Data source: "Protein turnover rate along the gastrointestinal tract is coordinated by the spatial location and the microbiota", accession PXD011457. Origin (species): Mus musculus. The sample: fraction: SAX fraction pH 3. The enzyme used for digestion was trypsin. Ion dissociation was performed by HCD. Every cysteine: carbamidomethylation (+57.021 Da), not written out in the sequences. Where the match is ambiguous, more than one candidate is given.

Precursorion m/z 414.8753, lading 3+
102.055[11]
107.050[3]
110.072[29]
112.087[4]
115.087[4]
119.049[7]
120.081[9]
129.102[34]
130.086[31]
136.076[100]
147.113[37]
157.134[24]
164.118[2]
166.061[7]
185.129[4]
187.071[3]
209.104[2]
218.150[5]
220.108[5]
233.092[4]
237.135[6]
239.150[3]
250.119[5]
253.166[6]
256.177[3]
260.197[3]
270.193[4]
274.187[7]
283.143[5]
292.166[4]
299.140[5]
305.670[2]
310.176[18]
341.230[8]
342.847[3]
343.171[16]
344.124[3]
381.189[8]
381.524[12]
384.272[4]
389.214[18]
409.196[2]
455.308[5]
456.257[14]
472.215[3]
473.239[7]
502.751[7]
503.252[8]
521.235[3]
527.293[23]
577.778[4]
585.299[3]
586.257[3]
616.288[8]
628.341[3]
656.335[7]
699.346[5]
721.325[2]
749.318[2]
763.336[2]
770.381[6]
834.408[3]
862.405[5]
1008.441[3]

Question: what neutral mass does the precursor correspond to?
1241.604 Da, the result of (m/z minus 1.00728) times 3.

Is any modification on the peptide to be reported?
No modifications to list.

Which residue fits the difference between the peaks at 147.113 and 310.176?
Delta = 163.063; match: tyrosine (Y) (residue mass 163.063).

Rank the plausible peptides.
ALRADENYYK (very strong, 99%)

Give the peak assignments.
147.113 y1, 310.176 y2, 473.239 y3, 185.129 b2, 341.230 b3, 527.293 b5, 656.335 b6, 770.381 b7, 129.102 y1-H2O, 130.086 y1-NH3, 292.166 y2-H2O, 521.235 y8-NH3(2+), 577.778 y9-NH3(2+), 157.134 a2, 628.341 a6, 409.196 p-NH3(3+), 187.071 internal AD, 270.193 internal LR, 343.171 internal RAD, 456.257 internal LRAD, 472.215 internal RADE, 102.055 imm E, 112.087 imm R-NH3, 136.076 imm Y

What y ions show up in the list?
y1, y2 and y3.

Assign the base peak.
The peak at m/z 136.076 is the ion imm Y, which here means the immonium ion of tyrosine.

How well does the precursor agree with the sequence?
Against the calculated m/z of 414.8753, the error is 0.0 ppm.

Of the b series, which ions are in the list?
b2, b3, b5, b6 and b7.